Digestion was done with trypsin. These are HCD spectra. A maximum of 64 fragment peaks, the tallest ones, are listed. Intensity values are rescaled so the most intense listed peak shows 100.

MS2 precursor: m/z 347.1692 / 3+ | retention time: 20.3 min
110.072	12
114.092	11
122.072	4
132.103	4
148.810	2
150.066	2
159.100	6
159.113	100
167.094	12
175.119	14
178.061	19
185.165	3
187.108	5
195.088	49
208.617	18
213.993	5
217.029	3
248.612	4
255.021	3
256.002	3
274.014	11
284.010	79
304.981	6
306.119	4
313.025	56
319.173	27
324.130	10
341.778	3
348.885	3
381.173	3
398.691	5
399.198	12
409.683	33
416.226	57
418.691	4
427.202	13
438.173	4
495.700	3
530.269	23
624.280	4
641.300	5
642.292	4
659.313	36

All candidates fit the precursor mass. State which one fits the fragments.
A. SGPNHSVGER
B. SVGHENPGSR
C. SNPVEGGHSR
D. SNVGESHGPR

Answer: B

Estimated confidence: 0.99
Ions assigned: 110.072 imm(H); 159.113 a_2; 167.094 int. GH-CO; 175.119 y_1; 187.108 b_2; 195.088 int. GH; 208.617 y_4^2+; 306.119 int. GHE-H2O; 319.173 y_3; 324.130 int. GHE; 398.691 y_7^2+; 399.198 y_4-NH3; 416.226 y_4; 418.691 y_8-NH3^2+; 427.202 y_8^2+; 438.173 int. GHEN; 530.269 y_5; 624.280 b_6; 641.300 y_6-H2O; 642.292 y_6-NH3; 659.313 y_6